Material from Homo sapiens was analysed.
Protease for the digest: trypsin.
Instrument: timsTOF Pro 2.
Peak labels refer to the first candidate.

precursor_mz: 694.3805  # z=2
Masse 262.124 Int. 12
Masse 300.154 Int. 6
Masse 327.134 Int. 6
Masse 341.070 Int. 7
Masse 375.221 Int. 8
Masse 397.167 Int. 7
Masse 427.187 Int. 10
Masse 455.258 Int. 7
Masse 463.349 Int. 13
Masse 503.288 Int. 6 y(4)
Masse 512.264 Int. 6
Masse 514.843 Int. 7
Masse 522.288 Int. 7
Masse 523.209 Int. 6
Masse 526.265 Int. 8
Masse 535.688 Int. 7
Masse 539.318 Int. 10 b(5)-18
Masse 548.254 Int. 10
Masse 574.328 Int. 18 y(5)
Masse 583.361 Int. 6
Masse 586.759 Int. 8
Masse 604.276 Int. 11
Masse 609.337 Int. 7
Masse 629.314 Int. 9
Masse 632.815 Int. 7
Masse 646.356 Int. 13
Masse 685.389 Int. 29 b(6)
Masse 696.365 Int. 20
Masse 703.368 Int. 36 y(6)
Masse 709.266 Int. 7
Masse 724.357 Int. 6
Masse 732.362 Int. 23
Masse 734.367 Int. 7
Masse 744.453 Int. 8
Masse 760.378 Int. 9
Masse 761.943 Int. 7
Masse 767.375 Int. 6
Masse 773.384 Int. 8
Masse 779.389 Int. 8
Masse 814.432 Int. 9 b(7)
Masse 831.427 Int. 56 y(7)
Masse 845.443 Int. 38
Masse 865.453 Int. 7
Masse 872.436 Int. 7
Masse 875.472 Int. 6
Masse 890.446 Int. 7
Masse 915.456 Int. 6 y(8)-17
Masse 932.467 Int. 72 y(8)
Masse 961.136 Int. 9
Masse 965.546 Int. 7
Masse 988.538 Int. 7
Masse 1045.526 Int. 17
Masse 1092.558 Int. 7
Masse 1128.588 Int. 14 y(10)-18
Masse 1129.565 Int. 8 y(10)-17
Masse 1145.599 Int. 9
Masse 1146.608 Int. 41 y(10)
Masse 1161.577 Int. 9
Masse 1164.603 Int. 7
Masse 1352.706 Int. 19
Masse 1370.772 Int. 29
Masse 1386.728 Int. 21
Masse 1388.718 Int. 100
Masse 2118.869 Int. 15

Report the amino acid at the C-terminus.
Arginine, i.e. R.

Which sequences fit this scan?
QLTLTQEALQSR
Chance of being right: 0.99

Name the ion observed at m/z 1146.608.
It is y(10) at m/z 1146.608: the last 10 residues (TLTQEALQSR), charge 1+.